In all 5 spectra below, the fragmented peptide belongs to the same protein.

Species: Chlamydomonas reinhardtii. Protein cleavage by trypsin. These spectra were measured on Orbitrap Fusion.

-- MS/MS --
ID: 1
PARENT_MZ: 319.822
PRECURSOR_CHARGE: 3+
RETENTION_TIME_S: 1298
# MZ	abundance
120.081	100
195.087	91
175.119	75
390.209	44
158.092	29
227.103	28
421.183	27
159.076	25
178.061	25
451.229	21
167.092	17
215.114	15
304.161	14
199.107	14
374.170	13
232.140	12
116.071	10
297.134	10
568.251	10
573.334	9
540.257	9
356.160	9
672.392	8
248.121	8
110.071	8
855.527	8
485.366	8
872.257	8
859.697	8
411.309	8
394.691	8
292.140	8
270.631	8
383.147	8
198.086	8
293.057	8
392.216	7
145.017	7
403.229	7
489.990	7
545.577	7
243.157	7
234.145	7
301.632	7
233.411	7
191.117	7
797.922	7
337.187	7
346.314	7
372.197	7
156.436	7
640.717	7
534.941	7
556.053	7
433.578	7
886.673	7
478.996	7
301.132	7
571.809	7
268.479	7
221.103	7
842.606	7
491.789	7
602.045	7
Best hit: GHPEFASGR
Estimated confidence: confident, 99%
Lower-ranked matches: n/a
Interpreted peaks: [(175.119, "y1"), (232.140, "y2"), (390.209, "y4"), (195.087, "b2"), (292.140, "b3"), (421.183, "b4"), (568.251, "b5"), (158.092, "y1-NH3"), (215.114, "y2-NH3"), (372.197, "y4-H2O"), (167.092, "a2"), (540.257, "a5"), (159.076, "AS internal"), (199.107, "PE-CO internal"), (227.103, "PE internal"), (356.160, "PEF-H2O internal"), (374.170, "PEF internal"), (110.071, "H immonium"), (120.081, "F immonium")]

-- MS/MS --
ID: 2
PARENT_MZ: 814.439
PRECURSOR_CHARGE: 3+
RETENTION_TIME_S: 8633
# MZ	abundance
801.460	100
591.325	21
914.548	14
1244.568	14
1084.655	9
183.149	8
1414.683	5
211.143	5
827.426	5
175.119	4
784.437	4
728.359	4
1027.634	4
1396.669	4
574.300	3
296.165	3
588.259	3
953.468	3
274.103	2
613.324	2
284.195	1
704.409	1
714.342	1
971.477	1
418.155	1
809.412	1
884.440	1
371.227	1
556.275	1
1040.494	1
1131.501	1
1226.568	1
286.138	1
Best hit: LGISGGGADVGSSADLGLLPLPTAFR
Estimated confidence: confident, 99%
Lower-ranked matches: n/a
Interpreted peaks: [(175.119, "y1"), (591.325, "y5"), (296.165, "y5^2"), (704.409, "y6"), (801.460, "y7"), (914.548, "y8"), (1027.634, "y9"), (1084.655, "y10"), (284.195, "b3"), (371.227, "b4"), (613.324, "b8"), (728.359, "b9"), (827.426, "b10"), (884.440, "b11"), (971.477, "b12"), (1244.568, "b15"), (1414.683, "b17"), (574.300, "y5-NH3"), (784.437, "y7-NH3"), (809.412, "b10-H2O"), (953.468, "b12-H2O"), (1040.494, "b13-H2O"), (1226.568, "b15-H2O"), (1396.669, "b17-H2O"), (183.149, "LP-CO internal"), (211.143, "LP internal"), (274.103, "SAD internal"), (286.138, "ADV internal")]

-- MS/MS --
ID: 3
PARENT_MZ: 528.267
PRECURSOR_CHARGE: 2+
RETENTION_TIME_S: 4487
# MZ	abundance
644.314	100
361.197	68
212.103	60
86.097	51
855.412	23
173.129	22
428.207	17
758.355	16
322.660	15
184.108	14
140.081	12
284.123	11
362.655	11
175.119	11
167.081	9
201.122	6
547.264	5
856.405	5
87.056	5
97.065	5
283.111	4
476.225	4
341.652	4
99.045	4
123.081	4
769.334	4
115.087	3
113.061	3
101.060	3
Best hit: ISPNPADWR
Estimated confidence: confident, 99%
Lower-ranked matches: n/a
Interpreted peaks: [(175.119, "y1"), (361.197, "y2"), (476.225, "y3"), (547.264, "y4"), (644.314, "y5"), (322.660, "y5^2"), (758.355, "y6"), (855.412, "y7"), (428.207, "y7^2"), (201.122, "b2"), (173.129, "a2"), (184.108, "PN-CO internal"), (212.103, "PN internal"), (284.123, "PAD internal"), (86.097, "L/I immonium"), (87.056, "N immonium")]

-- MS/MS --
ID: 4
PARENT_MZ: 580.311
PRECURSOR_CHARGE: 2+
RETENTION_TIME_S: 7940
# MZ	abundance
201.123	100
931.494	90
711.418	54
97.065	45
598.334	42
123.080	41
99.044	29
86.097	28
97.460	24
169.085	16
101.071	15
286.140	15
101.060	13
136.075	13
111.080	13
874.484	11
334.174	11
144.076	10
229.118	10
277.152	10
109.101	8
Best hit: DLGYLYLFR
Estimated confidence: confident, 99%
Lower-ranked matches: n/a
Interpreted peaks: [(598.334, "y4"), (711.418, "y5"), (874.484, "y6"), (931.494, "y7"), (229.118, "b2"), (286.140, "b3"), (201.123, "a2"), (277.152, "YL internal"), (334.174, "LGY internal"), (86.097, "L/I immonium"), (136.075, "Y immonium")]

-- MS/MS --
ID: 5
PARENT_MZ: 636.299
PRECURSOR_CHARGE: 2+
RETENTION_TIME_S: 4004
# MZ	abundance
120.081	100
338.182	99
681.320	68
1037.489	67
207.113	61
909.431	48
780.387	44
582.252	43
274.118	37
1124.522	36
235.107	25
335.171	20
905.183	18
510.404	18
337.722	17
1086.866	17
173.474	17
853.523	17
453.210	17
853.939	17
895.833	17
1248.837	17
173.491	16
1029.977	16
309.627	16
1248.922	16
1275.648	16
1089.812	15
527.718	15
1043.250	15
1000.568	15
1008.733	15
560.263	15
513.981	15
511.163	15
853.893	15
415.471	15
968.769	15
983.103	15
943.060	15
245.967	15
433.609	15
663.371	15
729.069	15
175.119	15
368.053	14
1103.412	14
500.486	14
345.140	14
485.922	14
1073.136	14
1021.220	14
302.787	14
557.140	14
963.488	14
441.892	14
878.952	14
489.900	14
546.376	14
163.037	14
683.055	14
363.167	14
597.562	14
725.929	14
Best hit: FSGAEVVEDYR
Estimated confidence: confident, 99%
Lower-ranked matches: n/a
Interpreted peaks: [(175.119, "y1"), (338.182, "y2"), (453.210, "y3"), (582.252, "y4"), (681.320, "y5"), (780.387, "y6"), (909.431, "y7"), (1037.489, "y9"), (1124.522, "y10"), (235.107, "b2"), (363.167, "b4"), (274.118, "b3-H2O"), (207.113, "a2"), (335.171, "a4"), (345.140, "SGAE internal"), (120.081, "F immonium")]

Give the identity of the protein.
Ubiquitin carboxyl-terminal hydrolase (CHLRE_02g080350v5, A0A2K3E0J5).

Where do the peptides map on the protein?
ISPNPADWR (185-193), GHPEFASGR (436-444), LGISGGGADVGSSADLGLLPLPTAFR (470-495), FSGAEVVEDYR (611-621), DLGYLYLFR (931-939).

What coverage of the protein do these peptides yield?
Covered residues: 64/945 (7%).